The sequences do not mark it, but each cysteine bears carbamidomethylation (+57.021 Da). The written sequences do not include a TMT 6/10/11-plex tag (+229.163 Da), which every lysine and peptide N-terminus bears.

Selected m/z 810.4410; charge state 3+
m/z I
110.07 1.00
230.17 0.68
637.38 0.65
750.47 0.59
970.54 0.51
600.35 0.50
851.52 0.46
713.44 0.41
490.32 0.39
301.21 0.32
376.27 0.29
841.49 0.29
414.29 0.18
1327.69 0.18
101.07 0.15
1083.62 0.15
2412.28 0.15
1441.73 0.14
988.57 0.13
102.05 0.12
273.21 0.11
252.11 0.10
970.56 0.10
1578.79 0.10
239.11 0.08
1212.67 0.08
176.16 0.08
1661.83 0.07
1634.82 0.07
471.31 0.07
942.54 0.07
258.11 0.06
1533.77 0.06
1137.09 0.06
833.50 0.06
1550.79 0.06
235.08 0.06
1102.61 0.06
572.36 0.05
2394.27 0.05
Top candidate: AIGELQEIEDNHTLFNK
Match confidence: 99%
Other candidates: -
Mods: only the fixed ones; Formula: C102[13C]8H175N25[15N]2O34; Calculated monoisotopic mass: 2428.3004 Da; Mass error: +0.3 ppm; Share of listed intensity explained: 94%; Backbone bonds with an ion: 16 of 16; Stretches of unproven order: none
Ions assigned: 376.27 = y1, 490.32 = y2, 637.38 = y3, 750.47 = y4, 851.52 = y5, 988.57 = y6, 1102.61 = y7, 301.21 = b1, 414.29 = b2, 471.31 = b3, 600.35 = b4, 713.44 = b5, 841.49 = b6, 970.54 = b7, 1083.62 = b8, 1212.67 = b9, 1327.69 = b10, 1441.73 = b11, 1578.79 = b12, 833.50 = y5-H2O, 970.56 = y6-H2O, 1661.83 = b13-H2O, 273.21 = a1, 572.36 = a4, 942.54 = a7, 1550.79 = a12, 239.11 = HT internal, 252.11 = NH internal, 258.11 = QE internal, 101.07 = imm(Q), 102.05 = imm(E), 110.07 = imm(H), 230.17 = intact tag

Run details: This sample is of Nematostella vectensis origin. Recorded for this sample: material: decellularized mesoglea (extracellular matrix). Proteolysis was carried out with trypsin. The spectra were recorded on Q Exactive.